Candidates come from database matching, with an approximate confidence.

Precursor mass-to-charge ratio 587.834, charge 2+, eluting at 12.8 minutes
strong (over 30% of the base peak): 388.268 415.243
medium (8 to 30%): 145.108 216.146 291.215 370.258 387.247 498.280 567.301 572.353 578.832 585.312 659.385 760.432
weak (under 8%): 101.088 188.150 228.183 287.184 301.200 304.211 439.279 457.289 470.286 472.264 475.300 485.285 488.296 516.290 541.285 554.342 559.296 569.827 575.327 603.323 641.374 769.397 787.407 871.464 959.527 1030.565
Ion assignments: {"145.108": "cleaved tag", "188.150": "a1", "216.146": "b1", "287.184": "b2", "291.215": "y1", "370.258": "y2-H2O", "387.247": "a3", "388.268": "y2", "415.243": "b3", "457.289": "y3-H2O", "475.300": "y3", "488.296": "a4", "498.280": "b4-H2O", "516.290": "b4", "554.342": "y4-H2O", "572.353": "y4", "575.327": "a5", "578.832": "precursor-H2O 2+", "585.312": "b5-H2O", "603.323": "b5", "641.374": "y5-H2O", "659.385": "y5", "760.432": "y6", "769.397": "b7-H2O", "787.407": "b7", "871.464": "y7-NH3", "959.527": "y8"}
Candidates:
#1 (itraq4)-AAQTSPSPK(itraq4) - 99%
Mods: an iTRAQ 4-plex tag on the N-terminus and an iTRAQ 4-plex tag on K9
Theoretical neutral mass: 1173.6597 Da
Matched intensity: 87%
Backbone bonds with an ion: 8 of 8
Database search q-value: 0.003
Measured neutral mass: 1173.653 Da
Residues whose order the peaks leave open: none

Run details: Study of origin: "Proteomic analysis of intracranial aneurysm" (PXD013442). The sample derives from Homo sapiens. Protease used: trypsin. Fragment spectra were generated by HCD and measured on LTQ Orbitrap.